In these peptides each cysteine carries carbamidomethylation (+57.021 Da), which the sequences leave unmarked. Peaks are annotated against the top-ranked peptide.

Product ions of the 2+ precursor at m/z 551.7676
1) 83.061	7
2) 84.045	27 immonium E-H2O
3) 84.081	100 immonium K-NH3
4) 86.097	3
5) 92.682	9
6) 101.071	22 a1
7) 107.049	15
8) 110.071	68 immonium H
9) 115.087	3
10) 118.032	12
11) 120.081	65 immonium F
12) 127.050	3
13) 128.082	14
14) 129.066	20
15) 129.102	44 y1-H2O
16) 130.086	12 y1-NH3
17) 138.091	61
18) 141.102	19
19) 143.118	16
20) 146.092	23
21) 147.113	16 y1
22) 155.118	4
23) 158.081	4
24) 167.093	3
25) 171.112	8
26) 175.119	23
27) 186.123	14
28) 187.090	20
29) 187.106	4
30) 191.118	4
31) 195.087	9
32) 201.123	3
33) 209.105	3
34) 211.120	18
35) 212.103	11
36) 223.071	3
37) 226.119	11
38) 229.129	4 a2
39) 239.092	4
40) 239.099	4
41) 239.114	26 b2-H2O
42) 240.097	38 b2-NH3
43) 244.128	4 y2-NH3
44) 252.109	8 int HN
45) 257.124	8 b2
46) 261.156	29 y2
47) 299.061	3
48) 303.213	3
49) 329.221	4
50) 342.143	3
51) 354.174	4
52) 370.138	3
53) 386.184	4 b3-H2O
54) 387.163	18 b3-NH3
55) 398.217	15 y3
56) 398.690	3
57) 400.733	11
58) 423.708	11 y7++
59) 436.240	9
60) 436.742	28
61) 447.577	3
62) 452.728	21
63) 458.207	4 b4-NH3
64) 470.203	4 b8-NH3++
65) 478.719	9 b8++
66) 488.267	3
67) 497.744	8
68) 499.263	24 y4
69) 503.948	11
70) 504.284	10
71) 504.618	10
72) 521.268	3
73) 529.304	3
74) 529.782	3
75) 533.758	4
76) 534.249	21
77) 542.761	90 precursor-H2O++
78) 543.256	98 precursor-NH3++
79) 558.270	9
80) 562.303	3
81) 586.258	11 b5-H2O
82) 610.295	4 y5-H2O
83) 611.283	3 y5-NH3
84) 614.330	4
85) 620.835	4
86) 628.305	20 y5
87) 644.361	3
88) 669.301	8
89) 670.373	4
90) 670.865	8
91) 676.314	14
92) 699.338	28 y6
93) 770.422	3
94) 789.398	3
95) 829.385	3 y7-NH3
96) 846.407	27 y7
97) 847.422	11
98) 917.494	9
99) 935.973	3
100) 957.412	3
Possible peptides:
  QQFAETHNK, probability 99%
Modified residues: none; Theoretical neutral mass: 1101.5203 Da; Intensity explained: 58%; Termini: one end was not made by the enzyme; Residues the ladder does not order: none

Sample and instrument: Sample conditions: method: data-dependent acquisition. Proteolysis: trypsin. Fragmentation mode: HCD.